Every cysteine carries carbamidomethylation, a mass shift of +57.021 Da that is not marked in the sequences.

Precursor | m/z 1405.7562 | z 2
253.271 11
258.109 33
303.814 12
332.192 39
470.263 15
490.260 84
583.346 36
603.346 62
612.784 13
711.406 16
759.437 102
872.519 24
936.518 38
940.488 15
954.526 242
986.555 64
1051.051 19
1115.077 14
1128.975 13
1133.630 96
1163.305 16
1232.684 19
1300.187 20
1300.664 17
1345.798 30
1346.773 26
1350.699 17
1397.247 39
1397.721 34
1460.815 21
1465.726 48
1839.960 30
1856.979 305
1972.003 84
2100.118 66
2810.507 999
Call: LVGEALQKDPNNADLVFNLGVLSANAK
Confidence: very high
Molecular formula: C124H204N34O40
Mass error: +0.2 ppm
Explained intensity: 92%
Bond coverage: 15 of 26
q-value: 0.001
Protein: Tetratricopeptide TPR_2 repeat protein (Fjoh_2585, A5FGQ1)
Position in protein: 287-313
Taxon: Flavobacterium johnsoniae
Precursor neutral mass: 2809.498 Da
Interpreted peaks:
* 258.109 = int GEA
* 332.192 = y(3)
* 470.263 = b(5)
* 490.260 = y(5)
* 583.346 = b(6)
* 603.346 = y(6)
* 711.406 = b(7)
* 759.437 = y(8)
* 872.519 = y(9)
* 936.518 = b(9)-H2O
* 954.526 = b(9)
* 986.555 = y(10)
* 1133.630 = y(11)
* 1232.684 = y(12)
* 1345.798 = y(13)
* 1350.699 = b(13)
* 1397.247 = prec-NH3 2+
* 1460.815 = y(14)
* 1465.726 = b(14)
* 1839.960 = y(18)-NH3
* 1856.979 = y(18)
* 1972.003 = y(19)
* 2100.118 = y(20)
* 2810.507 = prec

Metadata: The sample derives from Flavobacterium johnsoniae. Experimental condition: strain: CJ1827 (streptomycin-resistant derivative of ATCC 17061); material: cell lysate; medium: Casitone Yeast Extract (CYE); extract: anti-GFP co-immunoprecipitation after DSSO cross-linking. Protein cleavage by trypsin. The mass spectrometer was Q Exactive Plus. Note that fragments of known charge are reported as if singly charged.